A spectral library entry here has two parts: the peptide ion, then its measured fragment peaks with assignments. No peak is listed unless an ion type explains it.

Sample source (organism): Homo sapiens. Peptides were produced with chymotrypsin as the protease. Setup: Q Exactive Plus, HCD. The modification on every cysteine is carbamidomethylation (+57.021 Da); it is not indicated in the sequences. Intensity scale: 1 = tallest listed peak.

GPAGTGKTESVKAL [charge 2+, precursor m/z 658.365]
mz:127.087 int:0.513 (a2)
mz:155.081 int:0.561 (b2)
mz:198.123 int:0.095 (a3)
mz:203.139 int:0.183 (y2)
mz:226.118 int:0.305 (b3)
mz:283.140 int:0.143 (b4)
mz:331.233 int:0.467 (y3)
mz:366.176 int:0.165 (b5-H2O)
mz:384.188 int:0.087 (b5)
mz:545.811 int:0.107 (y11 2+)
mz:557.298 int:0.248 (b12 2+)
mz:569.303 int:0.134 (b7)
mz:583.811 int:0.500 (b13-H2O 2+)
mz:592.817 int:1.000 (b13 2+)
mz:649.360 int:0.364 (parent-H2O 2+)
mz:799.391 int:0.123 (b9)
mz:886.424 int:0.188 (b10)
mz:932.542 int:0.159 (y9)
mz:957.501 int:0.089 (a11)
mz:967.482 int:0.346 (b11-H2O)
mz:985.493 int:0.976 (b11)
mz:1033.583 int:0.103 (y10)
mz:1090.607 int:0.141 (y11)
mz:1113.585 int:0.094 (b12)
mz:1161.644 int:0.135 (y12)
ID confidence: secure

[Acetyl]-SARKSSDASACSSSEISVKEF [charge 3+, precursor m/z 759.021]
mz:120.081 int:0.234 (immonium F)
mz:133.043 int:0.367 (immonium C(cam))
mz:159.076 int:0.179 (int(AS))
mz:166.086 int:0.258 (y1)
mz:277.117 int:0.568 (y2-H2O)
mz:387.691 int:0.183 (b7 2+)
mz:423.223 int:1.000 (y3)
mz:444.248 int:0.173 (int(SVKE))
mz:457.716 int:0.175 (b9-H2O 2+)
mz:493.238 int:0.200 (b10-H2O 2+)
mz:502.242 int:0.198 (b10 2+)
mz:522.293 int:0.228 (y4)
mz:609.325 int:0.505 (y5)
mz:722.404 int:0.201 (y6)
mz:742.350 int:0.187 (y14-H2O 2+)
mz:768.319 int:0.220 (b15-H2O 2+)
mz:774.373 int:0.358 (b7)
mz:777.325 int:0.441 (b15 2+)
mz:833.876 int:0.210 (b16 2+)
mz:845.410 int:0.237 (b8)
mz:868.378 int:0.292 (b17-H2O 2+)
mz:932.439 int:0.204 (b9)
mz:938.482 int:0.277 (y8)
mz:1003.474 int:0.400 (b10)
mz:1025.510 int:0.336 (y9)
mz:1112.552 int:0.363 (y10)
mz:1272.572 int:0.244 (y11)
ID confidence: secure

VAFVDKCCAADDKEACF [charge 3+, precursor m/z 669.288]
mz:120.081 int:1.000 (immonium F)
mz:133.043 int:0.111 (immonium C(cam))
mz:143.118 int:0.640 (a2)
mz:166.086 int:0.232 (y1)
mz:171.113 int:0.610 (b2)
mz:191.118 int:0.080 (int(AF-CO))
mz:219.114 int:0.097 (int(AF))
mz:219.149 int:0.251 (int(FV-CO))
mz:232.075 int:0.102 (int(CA))
mz:244.130 int:0.135 (int(DK))
mz:247.144 int:0.089 (int(FV))
mz:318.181 int:0.192 (b3)
mz:326.117 int:0.220 (y2)
mz:654.292 int:0.070 (y5)
mz:737.788 int:0.113 (y12 2+)
mz:769.318 int:0.129 (y6)
mz:795.303 int:0.174 (y13 2+)
mz:835.832 int:0.058 (y14-H2O 2+)
mz:844.836 int:0.144 (y14 2+)
mz:884.346 int:0.144 (y7)
mz:918.372 int:0.231 (y15 2+)
mz:953.891 int:0.126 (y16 2+)
mz:955.382 int:0.160 (y8)
mz:1026.417 int:0.056 (y9)
mz:1186.450 int:0.064 (y10)
mz:1346.485 int:0.092 (y11)
ID confidence: secure

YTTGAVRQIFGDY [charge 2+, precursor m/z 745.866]
mz:120.081 int:0.347 (immonium F)
mz:136.075 int:1.000 (immonium Y)
mz:182.081 int:0.385 (y1)
mz:237.123 int:0.245 (a2)
mz:247.107 int:0.143 (b2-H2O)
mz:265.117 int:0.125 (b2)
mz:297.107 int:0.176 (y2)
mz:320.123 int:0.165 (int(FGD))
mz:348.155 int:0.098 (b3-H2O)
mz:877.451 int:0.088 (b8)
mz:898.440 int:0.116 (y7)
mz:962.540 int:0.130 (a9)
mz:990.535 int:0.165 (b9)
mz:1125.568 int:0.188 (y10)
mz:1137.603 int:0.106 (b10)
mz:1226.612 int:0.294 (y11)
ID confidence: secure